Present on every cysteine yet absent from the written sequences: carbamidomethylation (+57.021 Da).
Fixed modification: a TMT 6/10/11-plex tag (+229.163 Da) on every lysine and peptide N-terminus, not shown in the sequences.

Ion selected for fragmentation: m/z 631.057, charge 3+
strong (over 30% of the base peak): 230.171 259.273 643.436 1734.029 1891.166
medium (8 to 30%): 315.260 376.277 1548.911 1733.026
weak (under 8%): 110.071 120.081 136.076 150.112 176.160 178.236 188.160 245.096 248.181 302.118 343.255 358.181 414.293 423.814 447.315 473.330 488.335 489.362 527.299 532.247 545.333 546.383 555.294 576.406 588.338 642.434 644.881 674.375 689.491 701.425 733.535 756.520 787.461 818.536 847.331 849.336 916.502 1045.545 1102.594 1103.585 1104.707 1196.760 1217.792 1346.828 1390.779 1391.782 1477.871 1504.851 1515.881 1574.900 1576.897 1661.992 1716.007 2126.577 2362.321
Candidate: IAMEIEELKK, 99%
Molecular formula: C77[13C]12H154N15[15N]3O23S
Intensity explained: 37%
Protein: Septum site-determining protein DivIVA (divIVA, P71021)
Residues: 114-123
Neutral mass: 1890.149 Da
Explained peaks: y1 (376.28) | y2 (733.54) | y3^2+ (423.81) | y4^2+ (488.34) | y5 (1104.71) | y6 (1217.79) | y7 (1346.83) | y8 (1477.87) | y9 (1548.91) | b1 (343.26) | b2 (414.29) | b3 (545.33) | b4 (674.38) | b5 (787.46) | b6 (916.50) | b7 (1045.55) | b9 (1515.88) | a1 (315.26) | p (1891.17) | whole tag (230.17)

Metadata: Sampled organism(s): Bacillus subtilis PY79. Sample conditions: strain: PY79; material: mature spores; extract: high pH reversed-phase peptide fraction; fraction: 5. Digest: trypsin. Acquired on Orbitrap Fusion.